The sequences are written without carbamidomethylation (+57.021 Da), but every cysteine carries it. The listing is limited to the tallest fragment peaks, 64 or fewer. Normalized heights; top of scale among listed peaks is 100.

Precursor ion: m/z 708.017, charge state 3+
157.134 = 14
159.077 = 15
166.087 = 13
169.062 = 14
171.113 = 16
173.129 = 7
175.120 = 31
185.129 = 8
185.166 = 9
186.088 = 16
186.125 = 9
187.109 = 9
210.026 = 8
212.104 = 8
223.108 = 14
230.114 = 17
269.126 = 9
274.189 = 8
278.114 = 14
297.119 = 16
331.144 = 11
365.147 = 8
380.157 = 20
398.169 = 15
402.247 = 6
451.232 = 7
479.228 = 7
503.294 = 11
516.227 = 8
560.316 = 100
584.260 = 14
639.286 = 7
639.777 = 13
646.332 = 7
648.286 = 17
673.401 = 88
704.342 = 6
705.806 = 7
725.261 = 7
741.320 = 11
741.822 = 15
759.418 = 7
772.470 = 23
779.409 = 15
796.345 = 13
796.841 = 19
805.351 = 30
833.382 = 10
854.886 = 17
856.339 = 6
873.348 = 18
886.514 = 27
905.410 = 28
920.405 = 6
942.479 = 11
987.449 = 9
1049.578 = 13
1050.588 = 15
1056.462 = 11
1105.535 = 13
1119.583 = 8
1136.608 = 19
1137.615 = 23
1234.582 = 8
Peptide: AVCGGAGGNELSYNVLGTQVR (almost certain, 99%)
Molecular formula: C88H144N28O31S
Calculated mass: 2121.0273 Da
Cleavages seen: 14 of 20
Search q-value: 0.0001
Precursor neutral mass: 2121.029 Da
Residues whose order the peaks leave open: A1-V2, G4-A6, G7-E10
Labelled peaks: y5 560.316; y6 673.401; y1 175.120; y8 886.514; y7 772.470; y10 isotope 1137.615; y10 1136.608; b10 873.348; int. TQ 230.114; int. GGA 186.088; b2 171.113; y9 isotope 1050.588; int. GT 159.077; int. YN 278.114; y9 1049.578; y4 503.294; b3 331.144; y10-NH3 1119.583; int. SYN 365.147; b6 516.227; y2 274.189; int. TQ-H2O 212.104; y3 402.247

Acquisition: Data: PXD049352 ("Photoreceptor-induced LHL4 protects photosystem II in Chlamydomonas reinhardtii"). Material from Chlamydomonas reinhardtii was analysed. Digestion was done with trypsin. The measurements were made on Orbitrap Exploris 480.